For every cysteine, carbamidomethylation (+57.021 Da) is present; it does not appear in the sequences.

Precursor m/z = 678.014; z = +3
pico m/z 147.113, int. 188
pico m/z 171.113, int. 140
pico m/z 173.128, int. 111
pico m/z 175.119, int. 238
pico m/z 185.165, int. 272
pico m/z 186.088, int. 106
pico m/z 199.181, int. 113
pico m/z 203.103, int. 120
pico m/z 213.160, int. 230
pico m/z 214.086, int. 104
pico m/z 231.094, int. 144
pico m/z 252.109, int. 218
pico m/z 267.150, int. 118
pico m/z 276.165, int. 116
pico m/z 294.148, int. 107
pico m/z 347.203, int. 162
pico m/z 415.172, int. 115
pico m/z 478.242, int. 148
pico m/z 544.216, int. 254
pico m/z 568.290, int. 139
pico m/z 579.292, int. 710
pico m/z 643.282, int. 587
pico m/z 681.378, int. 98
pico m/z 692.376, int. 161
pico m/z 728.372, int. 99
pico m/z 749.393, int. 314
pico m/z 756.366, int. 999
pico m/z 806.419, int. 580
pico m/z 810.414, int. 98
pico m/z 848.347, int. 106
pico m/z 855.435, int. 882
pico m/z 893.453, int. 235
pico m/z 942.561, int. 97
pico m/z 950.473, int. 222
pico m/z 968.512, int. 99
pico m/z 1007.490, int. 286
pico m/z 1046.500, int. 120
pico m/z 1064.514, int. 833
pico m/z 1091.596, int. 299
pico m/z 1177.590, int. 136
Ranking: {"NHYEVLVLGGGSGGITMATR": "firm"}
PTMs: none
Bonds covered: 18 of 19
Observed mass: 2031.020 Da
Residues the ladder does not order: N1-H2
Matched peaks: 756.366 b6, 855.435 b7, 1064.514 y12, 579.292 y5, 643.282 b5, 806.419 y8, 749.393 y7, 1007.490 y11, 185.165 internal-VL-28, 544.216 b4, 175.119 y1, 893.453 y9, 213.160 internal-VL, 950.473 y10, 252.109 b2, 347.203 y3, 692.376 y6, 478.242 y4, 171.113 internal-LG, 1177.590 y13, 1046.500 y12-18, 276.165 y2, 415.172 b3, 968.512 b8, 728.372 a6

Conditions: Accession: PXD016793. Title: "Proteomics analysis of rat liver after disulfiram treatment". The material is from Rattus norvegicus. Sample details: strain: Sprague-Dawley; material: liver; treatment: disulfiram; dose: 100 mg/kg body weight; medium: standard diet; time: 12 weeks. Proteins were cut into peptides with trypsin. Instrument and fragmentation method: Q Exactive, HCD.